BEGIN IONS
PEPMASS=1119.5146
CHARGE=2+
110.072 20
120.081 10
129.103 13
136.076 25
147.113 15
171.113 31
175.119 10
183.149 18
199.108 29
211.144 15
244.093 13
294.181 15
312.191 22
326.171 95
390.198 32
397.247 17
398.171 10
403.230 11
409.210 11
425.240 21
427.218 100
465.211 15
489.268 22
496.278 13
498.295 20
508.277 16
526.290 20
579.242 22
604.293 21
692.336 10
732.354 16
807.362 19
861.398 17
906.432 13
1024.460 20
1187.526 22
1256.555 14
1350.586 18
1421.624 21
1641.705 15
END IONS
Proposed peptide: TPLDVAGYAYYYEQDVNEK - 0.99
Modifications: none
Theoretical neutral mass: 2237.0164 Da
Mass error: -0.8 ppm
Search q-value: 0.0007
Observed mass: 2237.015 Da
Order not fixed by the main ion series: T1-P2, G7-Y8, N17-E18
Assigned peaks:
- y1-H2O, 129.103
- imm. Y, 136.076
- y1, 147.113
- a2, 171.113
- PL-CO internal, 183.149
- b2, 199.108
- PL internal, 211.144
- QD internal, 244.093
- b3-H2O, 294.181
- b3, 312.191
- PLD internal, 326.171
- y3, 390.198
- YAY internal, 398.171
- b4-H2O, 409.210
- PLDV internal, 425.240
- b4, 427.218
- y4, 489.268
- PLDVA internal, 496.278
- a5, 498.295
- b5-H2O, 508.277
- b5, 526.290
- y5, 604.293
- y6, 732.354
- y7, 861.398
- y8, 1024.460
- y9, 1187.526
- y10, 1350.586
- y11, 1421.624
- y13, 1641.705

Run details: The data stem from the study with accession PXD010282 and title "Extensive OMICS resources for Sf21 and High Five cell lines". Species in the dataset: Spodoptera frugiperda and Trichoplusia ni. Cell pellets lysed by sonication in RapiGest, reduced/alkylated, TCA precipitated, LysC/trypsin digested, HLB desalted, offline high-pH RP fractionation into 10 pooled fractions; nanoLC-MS/MS DDA HCD on Orbitrap Fusion Lumos. Sample conditions: strain: Sf21; material: cells; extract: tryptic peptides, high pH reversed-phase prefractionated; method: MaxQuant Andromeda peak list, HCD FTMS. The sample was digested using trypsin. The peak lists were processed by MaxQuant, which moves fragments of known charge to their 1+ m/z.